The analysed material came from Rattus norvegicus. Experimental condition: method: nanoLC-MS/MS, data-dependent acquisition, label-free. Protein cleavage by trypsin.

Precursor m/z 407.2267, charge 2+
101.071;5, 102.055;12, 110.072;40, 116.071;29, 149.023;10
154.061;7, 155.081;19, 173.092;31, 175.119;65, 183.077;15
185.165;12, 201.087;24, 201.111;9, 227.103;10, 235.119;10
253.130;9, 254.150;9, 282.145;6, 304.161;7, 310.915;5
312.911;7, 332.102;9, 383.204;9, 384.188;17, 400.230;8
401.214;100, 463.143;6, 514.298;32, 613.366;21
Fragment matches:
| m/z | ion |
|---|---|
| 175.119 | y1+ +R |
| 304.161 | y2+ +Q[+0.9840] |
| 401.214 | y3+ +P |
| 514.298 | y4+ +L |
| 613.366 | y5+ +V |
| 201.087 | b2+ +EA |
| 383.204 | y3-H2O+ |
| 384.188 | y3-NH3+ |
| 183.077 | b2-H2O+ |
| 282.145 | b3-H2O+ |
| 102.055 | a1+ |
| 173.092 | a2+ |
| 227.103 | internal PQ[+0.9840] |
Rank 1: EAVLPQ[+0.9840]R (99%)
Molecular formula: C35H60N10O12 | Calculated monoisotopic mass: 812.4392 Da | Share of listed intensity explained: 65% | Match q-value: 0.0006 | Order not fixed by the main ion series: E1-A2